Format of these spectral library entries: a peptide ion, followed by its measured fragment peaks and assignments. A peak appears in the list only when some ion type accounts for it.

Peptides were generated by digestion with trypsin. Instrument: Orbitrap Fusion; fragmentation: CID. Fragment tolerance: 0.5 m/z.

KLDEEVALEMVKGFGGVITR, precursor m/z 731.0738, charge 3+
545.39 10 y5
583.32 9 y11(2+)
602.34 24 y6
603.40 7 y6 M+1
722.11 100 b13(2+)
749.46 23 y7
789.11 12 y15(2+)
795.69 8 b14(2+)
806.47 89 y8
807.48 47 y8 M+1
853.80 8 y16(2+)
934.55 23 y9
935.57 17 y9 M+1
975.80 38 y18(2+)
1016.53 7 y10-NH3
1027.52 17 b9
1032.24 44 y19(2+)
1033.63 13 y10
1158.56 10 b10
1257.57 15 b11
Probability correct: 99%